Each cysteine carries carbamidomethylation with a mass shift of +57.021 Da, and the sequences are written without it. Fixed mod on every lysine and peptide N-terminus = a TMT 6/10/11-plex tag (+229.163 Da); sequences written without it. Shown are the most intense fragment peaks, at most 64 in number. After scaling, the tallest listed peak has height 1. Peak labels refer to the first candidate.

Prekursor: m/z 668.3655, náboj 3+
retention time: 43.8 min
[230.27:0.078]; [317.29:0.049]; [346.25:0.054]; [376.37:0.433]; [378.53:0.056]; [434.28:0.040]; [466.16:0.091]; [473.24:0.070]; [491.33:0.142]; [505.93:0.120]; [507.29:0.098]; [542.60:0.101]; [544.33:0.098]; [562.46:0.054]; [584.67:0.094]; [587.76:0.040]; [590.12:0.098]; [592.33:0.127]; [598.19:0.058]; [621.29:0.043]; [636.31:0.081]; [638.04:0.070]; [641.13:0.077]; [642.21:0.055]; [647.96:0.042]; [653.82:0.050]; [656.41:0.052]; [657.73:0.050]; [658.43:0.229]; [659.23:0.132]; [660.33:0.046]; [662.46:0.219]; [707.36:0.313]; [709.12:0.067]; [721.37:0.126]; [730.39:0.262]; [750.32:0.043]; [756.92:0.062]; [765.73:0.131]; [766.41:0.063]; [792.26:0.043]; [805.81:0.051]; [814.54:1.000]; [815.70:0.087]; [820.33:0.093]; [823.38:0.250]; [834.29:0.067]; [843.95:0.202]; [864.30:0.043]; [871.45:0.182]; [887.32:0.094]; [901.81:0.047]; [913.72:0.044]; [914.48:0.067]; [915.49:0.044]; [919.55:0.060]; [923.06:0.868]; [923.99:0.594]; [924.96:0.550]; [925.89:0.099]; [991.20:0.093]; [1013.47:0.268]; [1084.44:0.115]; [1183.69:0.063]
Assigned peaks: -
Sequence: unknown

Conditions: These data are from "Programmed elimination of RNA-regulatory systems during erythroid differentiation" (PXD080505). The study covers Homo sapiens and Mus musculus. The study asks how the CTLH (GID) ubiquitin ligase complex, directed by YPEL5, eliminates RNA-regulatory proteins during late erythropoiesis. These runs are the 12 basic reversed-phase fractions of one TMT-multiplexed proteomics experiment on sorted blood reticulocytes, apparently comparing mice deficient in UBE2H or MAEA (CTLH pathway components) with controls. Sorted reticulocytes lysed in urea, reduced/alkylated, chloroform-methanol precipitated, Trypsin/LysC digested, TMT labeled, pooled, basic pH reversed-phase fractionated (12 fractions), nanoLC on Accucore C18, Orbitrap Lumos/Ascend with FAIMS in SPS-MS3 mode. Conditions of this sample: material: sorted blood reticulocytes; method: TMT multiplexed, SPS-MS3 with FAIMS; fraction: BPRP fraction 09. enzyme=trypsin. Fragmentation method: CID. MS2 resolution: low (0.5 m/z tolerance).